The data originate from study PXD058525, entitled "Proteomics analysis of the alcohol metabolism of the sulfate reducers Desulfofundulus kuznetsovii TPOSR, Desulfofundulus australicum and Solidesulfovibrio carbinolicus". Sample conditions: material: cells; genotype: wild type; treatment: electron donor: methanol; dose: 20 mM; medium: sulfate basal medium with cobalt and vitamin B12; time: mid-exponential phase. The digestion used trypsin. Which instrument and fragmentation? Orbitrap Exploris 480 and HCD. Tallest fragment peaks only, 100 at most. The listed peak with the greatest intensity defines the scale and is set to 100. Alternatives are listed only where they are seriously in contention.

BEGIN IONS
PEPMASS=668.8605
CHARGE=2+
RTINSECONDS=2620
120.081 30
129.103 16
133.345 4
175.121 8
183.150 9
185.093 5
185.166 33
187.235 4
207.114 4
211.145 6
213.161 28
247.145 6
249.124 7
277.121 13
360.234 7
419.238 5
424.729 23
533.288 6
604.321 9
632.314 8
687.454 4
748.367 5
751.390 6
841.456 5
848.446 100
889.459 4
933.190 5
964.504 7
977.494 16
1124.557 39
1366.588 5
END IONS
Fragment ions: 848.45: y7, 1124.56: y9, 185.17: a2, 120.08: imm. F, 213.16: b2, 424.73: y7^2+, 977.49: y8, 277.12: int(FE), 604.32: y5, 175.12: y1, 360.23: b3, 249.12: int(FE-CO), 533.29: y4, 247.15: int(VF), 751.39: y6, 419.24: y3
Suggested sequence: LVFEPFANPFR - 99%
Modifications: none; Calculated monoisotopic mass: 1335.6976 Da; Share of listed intensity explained: 78%; Bonds covered: 8 of 10; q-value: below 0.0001; Protein: phosphoenolpyruvate carboxykinase (ATP) (C3Y92_12355, A0A4P6HLF3); Residues: 431-441; Measured neutral mass: 1335.706 Da